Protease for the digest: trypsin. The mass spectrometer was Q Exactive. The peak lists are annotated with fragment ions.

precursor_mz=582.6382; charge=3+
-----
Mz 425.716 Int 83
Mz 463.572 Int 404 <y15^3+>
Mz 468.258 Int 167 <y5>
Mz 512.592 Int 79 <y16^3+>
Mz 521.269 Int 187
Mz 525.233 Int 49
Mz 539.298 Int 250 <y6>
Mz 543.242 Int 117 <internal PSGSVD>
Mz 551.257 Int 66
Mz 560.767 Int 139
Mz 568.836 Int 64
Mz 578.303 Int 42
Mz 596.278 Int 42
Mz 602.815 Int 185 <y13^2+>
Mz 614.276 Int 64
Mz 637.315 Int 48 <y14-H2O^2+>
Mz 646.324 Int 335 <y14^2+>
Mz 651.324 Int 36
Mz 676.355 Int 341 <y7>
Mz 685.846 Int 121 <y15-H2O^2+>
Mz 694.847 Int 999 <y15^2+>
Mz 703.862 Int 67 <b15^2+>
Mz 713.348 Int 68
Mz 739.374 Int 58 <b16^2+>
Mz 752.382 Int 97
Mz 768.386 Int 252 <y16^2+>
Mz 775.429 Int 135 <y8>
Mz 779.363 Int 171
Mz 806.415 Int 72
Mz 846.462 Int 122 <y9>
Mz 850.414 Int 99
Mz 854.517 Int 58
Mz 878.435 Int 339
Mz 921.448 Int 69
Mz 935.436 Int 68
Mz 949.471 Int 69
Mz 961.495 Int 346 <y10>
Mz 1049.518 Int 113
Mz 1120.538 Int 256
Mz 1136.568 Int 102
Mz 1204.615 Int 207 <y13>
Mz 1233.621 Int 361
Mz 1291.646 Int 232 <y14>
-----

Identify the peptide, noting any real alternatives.
LPFPSGSVDAVHAGAALH (99%)